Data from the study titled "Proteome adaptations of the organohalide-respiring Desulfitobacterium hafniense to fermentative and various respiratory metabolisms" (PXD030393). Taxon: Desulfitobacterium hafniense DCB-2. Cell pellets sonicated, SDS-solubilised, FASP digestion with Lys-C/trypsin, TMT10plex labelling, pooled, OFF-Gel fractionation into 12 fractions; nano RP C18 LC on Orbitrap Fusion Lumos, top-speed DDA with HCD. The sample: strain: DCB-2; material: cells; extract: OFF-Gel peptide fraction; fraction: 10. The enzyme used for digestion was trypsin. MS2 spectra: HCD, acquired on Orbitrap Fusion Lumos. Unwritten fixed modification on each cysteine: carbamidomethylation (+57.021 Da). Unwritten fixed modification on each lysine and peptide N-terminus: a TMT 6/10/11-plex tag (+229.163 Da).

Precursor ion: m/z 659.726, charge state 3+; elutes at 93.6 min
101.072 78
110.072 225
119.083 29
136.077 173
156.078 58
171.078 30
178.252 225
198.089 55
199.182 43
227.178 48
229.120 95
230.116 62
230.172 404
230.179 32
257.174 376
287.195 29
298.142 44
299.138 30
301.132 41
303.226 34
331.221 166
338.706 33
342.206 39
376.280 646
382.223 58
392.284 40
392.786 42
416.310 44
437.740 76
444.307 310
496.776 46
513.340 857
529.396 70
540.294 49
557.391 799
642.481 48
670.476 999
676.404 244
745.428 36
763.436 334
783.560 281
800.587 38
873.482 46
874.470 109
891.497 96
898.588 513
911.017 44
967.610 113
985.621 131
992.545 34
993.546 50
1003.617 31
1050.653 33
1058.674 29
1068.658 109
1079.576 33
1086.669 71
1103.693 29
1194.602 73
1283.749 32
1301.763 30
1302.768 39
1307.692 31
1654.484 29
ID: TLLLLDSTQSYHK (99%)
Modified residues: only the fixed ones; Elemental formula: C84[13C]8H151N19[15N]2O26; Calculated mass: 1976.1348 Da; Explained intensity: 90%; Bonds covered: 12 of 12; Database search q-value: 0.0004; Source protein: Arsenite-activated ATPase ArsA (Dhaf_1189, B8G132); Location: 451-463; Species: Desulfitobacterium hafniense; Specificity: one end was not made by the enzyme
Interpreted peaks:
670.476 → b(4)
513.340 → y(2)
557.391 → b(3)
376.280 → y(1)
898.588 → b(6)
230.172 → tag ion
257.174 → y(2)^2
763.436 → y(4)
444.307 → b(2)
783.560 → b(5)
676.404 → y(3)
110.072 → immonium H
136.077 → immonium Y
331.221 → b(1)
985.621 → b(7)
967.610 → b(7)-H2O
874.470 → y(5)-NH3
1068.658 → b(8)-H2O
891.497 → y(5)
229.120 → internal LD
101.072 → immonium Q
437.740 → y(5)-NH3^2
1194.602 → y(8)
1086.669 → b(8)
529.396 → a(3)
230.116 → internal TQ
382.223 → y(4)^2
540.294 → y(7)^2
642.481 → a(4)
227.178 → internal LL
873.482 → y(5)-H2O
496.776 → y(6)^2
416.310 → a(2)
199.182 → internal LL-CO
301.132 → internal YH
342.206 → internal LLD
1302.768 → b(10) iso1
745.428 → y(4)-H2O
303.226 → a(1)
992.545 → y(6)
1079.576 → y(7)
338.706 → y(3)^2
1283.749 → b(10)-H2O
1307.692 → y(9)
1301.763 → b(10)
1058.674 → a(8)